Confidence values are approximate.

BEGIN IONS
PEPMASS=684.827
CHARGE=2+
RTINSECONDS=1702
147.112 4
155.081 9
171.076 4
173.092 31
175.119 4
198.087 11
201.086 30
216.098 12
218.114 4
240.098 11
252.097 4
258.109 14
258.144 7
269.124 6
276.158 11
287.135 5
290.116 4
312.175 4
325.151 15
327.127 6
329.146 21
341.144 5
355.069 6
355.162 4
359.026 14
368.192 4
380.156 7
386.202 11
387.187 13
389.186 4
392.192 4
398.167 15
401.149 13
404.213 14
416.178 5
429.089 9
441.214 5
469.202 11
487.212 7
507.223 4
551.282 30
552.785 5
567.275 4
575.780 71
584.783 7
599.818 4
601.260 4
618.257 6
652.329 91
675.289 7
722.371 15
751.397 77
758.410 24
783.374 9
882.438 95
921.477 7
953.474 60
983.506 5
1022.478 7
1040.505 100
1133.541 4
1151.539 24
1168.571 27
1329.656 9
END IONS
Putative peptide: AEQSAMVTFQEK
Match confidence: 99%
Alternatives: none
Theoretical neutral mass: 1367.6391 Da; Cleavages seen: 10 of 11; Measured neutral mass: 1367.639 Da; Order not fixed by the main ion series: A1-E2
Assignments:
- y_1, 147.112
- y_2, 276.158
- y_3, 404.213
- y_4, 551.282
- y_5, 652.329
- y_6, 751.397
- y_7, 882.438
- y_8, 953.474
- y_9, 1040.505
- y_10, 1168.571
- y_10(2+), 584.783
- b_2, 201.086
- b_3, 329.146
- b_4, 416.178
- b_5, 487.212
- b_6, 618.257
- y_2-18, 258.144
- y_3-18, 386.202
- y_3-17, 387.187
- y_10-17, 1151.539
- y_10-18(2+), 575.780
- b_4-18, 398.167
- b_5-18, 469.202
- a_2, 173.092
- internal QS-18, 198.087
- internal QS, 216.098
- internal EQ-18, 240.098
- internal EQ, 258.109
- internal QSA-18, 269.124
- internal QSA, 287.135
- internal SAM, 290.116
- internal SAMV, 389.186

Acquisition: Organism(s): Arabidopsis thaliana. Affinity purification coupled to mass spectrometry in Arabidopsis cell suspension cultures was used to define the composition of the outer kinetochore KMN complex in plants. DSN1, CSM1 (N- and C-terminal GSrhino fusions) and KNL1 (N-terminal fusion) served as baits, each purified in triplicate. Interactors were filtered against a large control AP-MS dataset of non-related baits. The sample: material: cell suspension culture; extract: GSrhino affinity purification, on-bead digest. Proteolysis: trypsin. Tandem mass spectra were obtained on Q Exactive.